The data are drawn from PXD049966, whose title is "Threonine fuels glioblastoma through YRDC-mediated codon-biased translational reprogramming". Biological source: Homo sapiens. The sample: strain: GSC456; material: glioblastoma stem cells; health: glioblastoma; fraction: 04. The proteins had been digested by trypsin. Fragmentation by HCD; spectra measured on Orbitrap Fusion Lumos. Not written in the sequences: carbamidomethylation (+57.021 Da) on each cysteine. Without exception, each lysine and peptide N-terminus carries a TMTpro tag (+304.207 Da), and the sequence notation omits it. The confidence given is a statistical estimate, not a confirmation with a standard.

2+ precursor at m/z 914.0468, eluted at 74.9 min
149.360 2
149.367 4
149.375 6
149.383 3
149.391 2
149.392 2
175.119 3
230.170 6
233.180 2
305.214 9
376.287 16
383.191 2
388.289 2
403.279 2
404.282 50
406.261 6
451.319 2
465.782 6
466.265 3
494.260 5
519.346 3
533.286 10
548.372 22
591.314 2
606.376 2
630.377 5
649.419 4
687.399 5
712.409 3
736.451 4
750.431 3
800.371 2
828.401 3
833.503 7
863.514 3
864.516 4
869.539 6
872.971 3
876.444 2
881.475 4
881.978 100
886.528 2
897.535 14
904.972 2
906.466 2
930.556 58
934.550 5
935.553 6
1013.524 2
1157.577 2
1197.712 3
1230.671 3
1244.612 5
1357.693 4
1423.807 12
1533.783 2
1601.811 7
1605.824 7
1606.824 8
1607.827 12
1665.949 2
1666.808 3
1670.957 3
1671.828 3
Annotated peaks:
451.319 → y1
548.372 → y2
649.419 → y3
736.451 → y4
833.503 → y5
930.556 → y6
465.782 → y6^2+
1197.712 → y9
1423.807 → y11
712.409 → y11^2+
404.282 → b1
630.377 → b3
687.399 → b4
897.535 → b6
376.287 → a1
869.539 → a6
383.191 → internal PPST
494.260 → internal PEGPI
591.314 → internal PEGPIP
305.214 → tag ion
Top hit: VPEGPIPPSTPK (prob. 99%)
Formula: C72[13C]14H141N15[15N]4O23; Calculated monoisotopic mass: 1826.0799 Da; Precursor error: -0.5 ppm; Intensity explained: 47%; Bond coverage: 9 of 11; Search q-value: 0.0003; From protein: Beta-galactosidase (GLB1, P16278); Residues: 360-371; Order not shown by the fragments: P2-E3, P5-I6